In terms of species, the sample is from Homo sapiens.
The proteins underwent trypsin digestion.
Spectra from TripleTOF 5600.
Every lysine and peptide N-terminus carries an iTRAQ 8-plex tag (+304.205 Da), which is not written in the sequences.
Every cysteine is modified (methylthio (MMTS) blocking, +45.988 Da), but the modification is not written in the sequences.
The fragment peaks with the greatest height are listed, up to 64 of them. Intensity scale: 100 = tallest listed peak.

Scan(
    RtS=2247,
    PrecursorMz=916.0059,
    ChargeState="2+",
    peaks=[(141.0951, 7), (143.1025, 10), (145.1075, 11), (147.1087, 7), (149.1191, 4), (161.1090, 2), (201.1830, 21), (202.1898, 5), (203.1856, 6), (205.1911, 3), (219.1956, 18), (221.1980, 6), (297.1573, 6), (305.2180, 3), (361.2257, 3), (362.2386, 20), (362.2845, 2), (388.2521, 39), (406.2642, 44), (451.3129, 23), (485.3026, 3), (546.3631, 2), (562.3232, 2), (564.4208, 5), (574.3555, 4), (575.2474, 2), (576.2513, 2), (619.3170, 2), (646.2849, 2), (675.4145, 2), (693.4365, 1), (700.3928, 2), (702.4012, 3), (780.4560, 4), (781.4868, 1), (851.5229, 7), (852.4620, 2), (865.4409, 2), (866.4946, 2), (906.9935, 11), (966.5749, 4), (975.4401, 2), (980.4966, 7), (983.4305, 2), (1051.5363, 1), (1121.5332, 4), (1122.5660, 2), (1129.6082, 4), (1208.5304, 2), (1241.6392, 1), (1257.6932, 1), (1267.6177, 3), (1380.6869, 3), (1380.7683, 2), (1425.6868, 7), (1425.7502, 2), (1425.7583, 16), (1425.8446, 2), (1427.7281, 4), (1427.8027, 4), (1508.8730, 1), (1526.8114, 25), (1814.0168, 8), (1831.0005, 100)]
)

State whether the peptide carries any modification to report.
No modification to report.

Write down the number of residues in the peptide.
It contains 11 residues.

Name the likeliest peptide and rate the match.
TPAQYDASELK
Reliability: firm

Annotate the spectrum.
PAQ internal (297.1573), b(1) (406.2642), y(1) (451.3129), b(2)-H2O (485.3026), a(3) (546.3631), b(3) (574.3555), PAQYD internal (575.2474), PAQYDA internal (646.2849), y(3) (693.4365), b(4) (702.4012), y(5) (851.5229), parent-H2O²⁺ (906.9935), b(6) (980.4966), b(7) (1051.5363), b(8)-NH3 (1121.5332), y(7) (1129.6082), b(9) (1267.6177), b(10) (1380.6869), y(10) (1425.7502), parent (1831.0005)

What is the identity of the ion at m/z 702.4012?
m/z 702.4012 is b(4): the first 4 residues (TPAQ), charge 1+.